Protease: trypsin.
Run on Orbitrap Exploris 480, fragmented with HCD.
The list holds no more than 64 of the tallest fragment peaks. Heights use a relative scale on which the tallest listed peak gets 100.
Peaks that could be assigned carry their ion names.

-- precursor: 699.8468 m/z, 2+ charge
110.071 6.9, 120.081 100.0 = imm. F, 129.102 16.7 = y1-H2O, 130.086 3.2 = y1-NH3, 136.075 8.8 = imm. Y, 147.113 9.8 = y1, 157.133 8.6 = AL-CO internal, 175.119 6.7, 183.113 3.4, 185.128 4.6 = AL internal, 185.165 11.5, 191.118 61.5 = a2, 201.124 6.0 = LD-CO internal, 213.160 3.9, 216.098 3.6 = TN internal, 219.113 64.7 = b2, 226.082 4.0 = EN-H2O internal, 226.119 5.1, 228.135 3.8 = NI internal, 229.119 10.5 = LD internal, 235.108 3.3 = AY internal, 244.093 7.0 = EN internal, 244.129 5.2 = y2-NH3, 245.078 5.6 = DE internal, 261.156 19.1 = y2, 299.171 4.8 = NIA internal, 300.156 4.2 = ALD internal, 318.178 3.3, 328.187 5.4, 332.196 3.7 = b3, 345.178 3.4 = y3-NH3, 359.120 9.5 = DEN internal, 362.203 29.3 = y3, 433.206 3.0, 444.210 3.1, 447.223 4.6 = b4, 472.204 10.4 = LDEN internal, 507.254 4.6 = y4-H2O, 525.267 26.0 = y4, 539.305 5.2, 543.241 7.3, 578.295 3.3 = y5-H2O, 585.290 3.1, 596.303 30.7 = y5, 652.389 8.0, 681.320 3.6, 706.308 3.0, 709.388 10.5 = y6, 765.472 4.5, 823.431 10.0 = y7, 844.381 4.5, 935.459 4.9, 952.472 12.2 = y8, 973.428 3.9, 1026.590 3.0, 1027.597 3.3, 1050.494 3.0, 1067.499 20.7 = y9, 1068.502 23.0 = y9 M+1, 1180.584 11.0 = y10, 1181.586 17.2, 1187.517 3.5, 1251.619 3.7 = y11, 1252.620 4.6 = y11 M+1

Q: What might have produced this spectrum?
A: FALDENIAYTNK - 0.99

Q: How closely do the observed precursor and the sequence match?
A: That is an error of -2.6 ppm, since the calculated m/z is 699.8486.

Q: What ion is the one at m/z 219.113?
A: The peak at m/z 219.113 is b2: the first 2 residues (FA), charge 1+.